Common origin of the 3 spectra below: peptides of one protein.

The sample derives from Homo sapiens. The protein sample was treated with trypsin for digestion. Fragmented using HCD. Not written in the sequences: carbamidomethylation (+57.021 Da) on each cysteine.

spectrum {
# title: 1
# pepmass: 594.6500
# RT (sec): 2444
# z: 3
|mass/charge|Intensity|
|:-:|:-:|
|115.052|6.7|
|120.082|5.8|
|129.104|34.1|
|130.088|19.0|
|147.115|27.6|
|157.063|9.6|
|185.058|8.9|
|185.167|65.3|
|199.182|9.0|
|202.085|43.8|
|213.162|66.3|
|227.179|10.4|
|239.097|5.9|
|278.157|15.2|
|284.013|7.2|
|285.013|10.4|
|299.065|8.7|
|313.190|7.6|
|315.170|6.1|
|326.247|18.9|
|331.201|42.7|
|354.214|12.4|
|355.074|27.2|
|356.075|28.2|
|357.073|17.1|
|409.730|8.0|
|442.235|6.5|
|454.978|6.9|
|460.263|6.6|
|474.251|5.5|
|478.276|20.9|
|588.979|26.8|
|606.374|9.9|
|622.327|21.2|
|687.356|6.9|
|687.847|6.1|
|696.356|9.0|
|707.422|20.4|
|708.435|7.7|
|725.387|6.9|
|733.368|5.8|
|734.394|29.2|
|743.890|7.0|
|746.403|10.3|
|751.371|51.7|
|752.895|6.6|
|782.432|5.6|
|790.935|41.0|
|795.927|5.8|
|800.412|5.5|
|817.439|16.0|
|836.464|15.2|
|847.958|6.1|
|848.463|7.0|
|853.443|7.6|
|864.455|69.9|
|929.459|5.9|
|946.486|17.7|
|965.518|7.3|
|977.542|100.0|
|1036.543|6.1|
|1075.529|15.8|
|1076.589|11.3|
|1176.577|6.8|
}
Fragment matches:
120.082 imm. F
129.104 y1-18
130.088 y1-17
147.115 y1
185.058 b2-17
202.085 b2
278.157 y2
315.170 b3
354.214 y6(2+)
409.730 y7-18(2+)
460.263 y4-18
474.251 y8-18(2+)
478.276 y4
588.979 p-17(3+)
606.374 y5
687.356 b13-18(2+)
687.847 b13-17(2+)
696.356 b13(2+)
707.422 y6
725.387 y13-18(2+)
734.394 y13(2+)
743.890 b14-18(2+)
746.403 b7
752.895 b14(2+)
790.935 y14(2+)
800.412 b8-17
817.439 b8
836.464 y7
847.958 y15(2+)
848.463 y15(2+) M+1
929.459 b9-17
946.486 b9
1036.543 y9
1075.529 b10
1176.577 b11
Rank 1: SNLFRGAAEETKSLMK, probability 99%

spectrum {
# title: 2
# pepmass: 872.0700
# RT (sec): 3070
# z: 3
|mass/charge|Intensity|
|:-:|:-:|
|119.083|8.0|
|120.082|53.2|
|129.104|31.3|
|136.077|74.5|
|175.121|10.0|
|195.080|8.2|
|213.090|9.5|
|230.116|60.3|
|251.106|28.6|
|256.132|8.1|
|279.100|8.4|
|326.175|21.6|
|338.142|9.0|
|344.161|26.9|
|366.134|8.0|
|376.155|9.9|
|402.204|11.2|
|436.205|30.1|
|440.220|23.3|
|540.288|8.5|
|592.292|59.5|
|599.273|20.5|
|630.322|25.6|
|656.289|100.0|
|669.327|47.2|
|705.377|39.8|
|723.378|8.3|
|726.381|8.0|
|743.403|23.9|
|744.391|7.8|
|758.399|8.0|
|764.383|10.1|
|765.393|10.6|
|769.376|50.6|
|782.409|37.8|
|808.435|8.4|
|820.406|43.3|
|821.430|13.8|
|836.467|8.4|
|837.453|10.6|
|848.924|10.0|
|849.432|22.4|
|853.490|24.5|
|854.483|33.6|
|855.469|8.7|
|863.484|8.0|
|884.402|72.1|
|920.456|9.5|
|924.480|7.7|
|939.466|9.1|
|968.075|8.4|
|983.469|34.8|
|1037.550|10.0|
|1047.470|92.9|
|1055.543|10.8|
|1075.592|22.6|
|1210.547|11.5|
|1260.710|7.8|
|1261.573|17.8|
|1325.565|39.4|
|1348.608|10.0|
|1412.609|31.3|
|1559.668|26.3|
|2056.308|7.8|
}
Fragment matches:
120.082 imm. F
136.077 imm. Y
175.121 y1
213.090 b2-17
230.116 b2
251.106 int. DY-28
279.100 int. DY
326.175 int. PVE
344.161 b3
366.134 int. SDY
436.205 y3
440.220 int. NPVE
540.288 b5
592.292 y5-64
599.273 y4
656.289 y5
669.327 b6
705.377 y6-64
765.393 b7-17
769.376 y6
782.409 b7
820.406 y7-64
884.402 y7
983.469 y8-64
1037.550 b10-18
1047.470 y8
1055.543 b10
1210.547 y9
1325.565 y10
1412.609 y11
1559.668 y12
Rank 1: TQNPVEISSVFSDYYDLGYNM(+15.99)R, probability 99%

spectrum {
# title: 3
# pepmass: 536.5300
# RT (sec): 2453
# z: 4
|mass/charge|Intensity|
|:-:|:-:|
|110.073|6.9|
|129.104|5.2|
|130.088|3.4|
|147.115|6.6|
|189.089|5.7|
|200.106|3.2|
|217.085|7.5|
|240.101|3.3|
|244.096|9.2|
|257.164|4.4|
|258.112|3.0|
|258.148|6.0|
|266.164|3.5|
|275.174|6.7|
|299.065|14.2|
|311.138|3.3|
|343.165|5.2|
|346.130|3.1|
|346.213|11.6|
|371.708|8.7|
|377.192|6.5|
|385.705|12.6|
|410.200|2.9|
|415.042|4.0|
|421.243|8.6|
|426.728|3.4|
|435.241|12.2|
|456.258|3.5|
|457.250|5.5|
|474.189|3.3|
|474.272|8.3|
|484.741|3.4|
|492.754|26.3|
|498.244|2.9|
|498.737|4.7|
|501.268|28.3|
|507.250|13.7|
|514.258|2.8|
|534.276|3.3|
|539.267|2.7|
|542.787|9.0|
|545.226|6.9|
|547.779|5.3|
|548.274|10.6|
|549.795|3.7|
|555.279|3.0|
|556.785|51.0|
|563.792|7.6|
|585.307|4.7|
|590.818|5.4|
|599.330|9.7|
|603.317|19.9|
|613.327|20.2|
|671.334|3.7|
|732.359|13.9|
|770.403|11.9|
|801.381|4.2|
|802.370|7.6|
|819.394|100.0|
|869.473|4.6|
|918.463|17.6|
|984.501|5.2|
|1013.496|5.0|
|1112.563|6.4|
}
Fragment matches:
110.073 imm. H
129.104 y1-18
130.088 y1-17
147.115 y1
189.089 int. SE-28
200.106 int. QA
217.085 int. SE
240.101 int. EQ-18
244.096 int. DQ
257.164 y2-18
258.112 int. EQ
258.148 y2-17
266.164 b2
275.174 y2
343.165 int. VDQ
346.130 int. SEE
346.213 y3
377.192 b7-17(2+)
385.705 b7(2+)
410.200 y7(2+)
426.728 b8-17(2+)
435.241 b8(2+)
457.250 y4-17
474.189 int. SEEQ
474.272 y4
492.754 b9(2+)
547.779 b10-18(2+)
548.274 b10-17(2+)
556.785 b10(2+)
585.307 y5-18
603.317 y5
613.327 b11(2+)
671.334 b6
732.359 y6
770.403 b7
801.381 y7-18
802.370 y7-17
819.394 y7
869.473 b8
918.463 y8
984.501 b9
1112.563 b10
Rank 1: HKFGSNVVDQLVSEEQAQK, probability 99%

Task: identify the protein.
Ciliary microtubule inner protein 4 (CIMIP4, O43247).

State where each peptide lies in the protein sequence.
HKFGSNVVDQLVSEEQAQK (148-166), TQNPVEISSVFSDYYDLGYNMR (185-206), SNLFRGAAEETKSLMK (207-222).

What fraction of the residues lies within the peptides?
Sequence coverage: 57/280 residues, 20%.